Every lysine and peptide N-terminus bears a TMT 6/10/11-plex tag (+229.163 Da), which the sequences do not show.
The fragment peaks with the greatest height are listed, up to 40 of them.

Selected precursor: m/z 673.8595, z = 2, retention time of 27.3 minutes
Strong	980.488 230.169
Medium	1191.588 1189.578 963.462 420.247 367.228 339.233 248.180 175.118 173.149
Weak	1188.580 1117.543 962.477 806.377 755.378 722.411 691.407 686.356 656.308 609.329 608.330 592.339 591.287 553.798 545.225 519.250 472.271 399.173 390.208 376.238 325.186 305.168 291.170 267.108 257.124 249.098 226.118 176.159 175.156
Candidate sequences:
* HPQVHETNR	confident
Modified residues: only the fixed ones; Molecular formula: C54[13C]4H92N19[15N]O17; Calculated monoisotopic mass: 1345.7054 Da; Precursor error: -0.7 ppm; Intensity explained: 68%; Measured neutral mass: 1345.704 Da
Identified fragments: 175.118 [y1 +R], 390.208 [y3 +TN], 519.250 [y4 +E], 656.308 [y5 +H], 755.378 [y6 +V], 980.488 [y8 +PQ], 367.228 [b1 +H], 592.339 [b3 +PQ], 691.407 [b4 +V], 962.477 [y8-18], 963.462 [y8-17], 339.233 [a1], 226.118 [int(PQ)], 249.098 [int(HE-18)], 267.108 [int(HE)], 325.186 [int(PQV)], 591.287 [int(PQVHE)], 230.169 [tag ion]

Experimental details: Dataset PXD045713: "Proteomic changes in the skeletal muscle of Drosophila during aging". This one is from Drosophila melanogaster. Experimental condition: run type: fraction series; strain: w1118; material: thorax (skeletal muscle), male; mixed conditions: age 1 week and 8 weeks; fraction: 4. The proteins had been digested by trypsin. Acquisition: HCD on Orbitrap Fusion.